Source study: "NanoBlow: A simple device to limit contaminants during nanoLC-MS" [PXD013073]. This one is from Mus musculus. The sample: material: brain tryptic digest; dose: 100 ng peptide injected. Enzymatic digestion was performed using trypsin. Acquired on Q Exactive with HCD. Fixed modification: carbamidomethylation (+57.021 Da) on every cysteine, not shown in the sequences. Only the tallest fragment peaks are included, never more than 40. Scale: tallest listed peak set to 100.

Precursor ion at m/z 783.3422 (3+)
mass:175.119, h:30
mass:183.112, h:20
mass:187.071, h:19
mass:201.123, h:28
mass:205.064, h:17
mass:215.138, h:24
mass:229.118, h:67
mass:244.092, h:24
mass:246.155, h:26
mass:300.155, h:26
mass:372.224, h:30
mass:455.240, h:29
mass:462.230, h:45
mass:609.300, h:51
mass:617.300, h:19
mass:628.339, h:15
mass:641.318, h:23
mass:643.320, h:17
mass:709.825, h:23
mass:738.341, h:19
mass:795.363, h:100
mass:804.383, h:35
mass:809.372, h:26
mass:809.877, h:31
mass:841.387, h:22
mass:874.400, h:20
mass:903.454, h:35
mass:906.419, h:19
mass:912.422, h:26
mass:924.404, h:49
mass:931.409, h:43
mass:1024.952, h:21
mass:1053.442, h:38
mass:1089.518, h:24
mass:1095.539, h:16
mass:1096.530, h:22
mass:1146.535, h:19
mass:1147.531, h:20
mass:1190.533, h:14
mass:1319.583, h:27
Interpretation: LDAWDEAQVEFMASHGNEAAR via the M+1 peak, moderate / LDAWDEAQ(deam)VEFMASHGNEAAR, very low
Observed mass: 2347.005 Da (M+1 peak)
Peak annotations for the leading candidate: 229.12 (b(2)), 931.41 (y(17)^2+), 809.88 (y(15)^2+ iso1), 175.12 (y(1)), 201.12 (a(2)), 1319.58 (y(12)), 809.37 (y(15)^2+), 912.42 (y(9)), 246.16 (y(2)), 300.16 (b(3)), 709.83 (y(13)^2+), 841.39 (y(8)), 617.30 (y(6)), 1190.53 (y(11))